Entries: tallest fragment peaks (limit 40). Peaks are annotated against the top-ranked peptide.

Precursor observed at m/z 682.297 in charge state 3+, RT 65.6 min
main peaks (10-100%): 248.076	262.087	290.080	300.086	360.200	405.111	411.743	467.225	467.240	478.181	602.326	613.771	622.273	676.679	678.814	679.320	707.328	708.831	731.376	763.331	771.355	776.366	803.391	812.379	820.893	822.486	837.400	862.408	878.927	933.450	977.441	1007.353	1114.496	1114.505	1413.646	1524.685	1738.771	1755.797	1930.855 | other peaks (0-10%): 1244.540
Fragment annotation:
  262.09 a2
  290.08 b2
  360.20 y3
  405.11 b3
  602.33 y5
  622.27 y10++
  678.81 y11++
  679.32 y11++ iso1
  707.33 y12++
  731.38 y6
  771.36 y13++
  812.38 y14-NH3++
  820.89 y14++
  862.41 y7
  977.44 y8
  1114.50 y9
  1413.65 y12
  1524.69 y13-NH3
  1738.77 y15-NH3
  1755.80 y15
Call: DC[+71.0371]DVQGLEHDMEEINAR
Probability: 0.99
Next best: n/a
Modifications: propionamide on C2; Chemical formula: C81H129N25O33S2; Calculated mass: 2043.8626 Da; Share of listed intensity explained: 69%; Bond coverage: 12 of 16; Protein match: Microtubule-actin cross-linking factor 1, isoforms 6/7 (MACF1, O94854)

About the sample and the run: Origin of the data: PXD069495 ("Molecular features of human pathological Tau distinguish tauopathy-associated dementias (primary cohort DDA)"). This sample is of Homo sapiens origin. Sample conditions: material: cerebral cortex; clinical group: Alzheimer disease; extract: sarkosyl-insoluble fraction. The proteins underwent trypsin digestion. MS instrument: timsTOF Pro.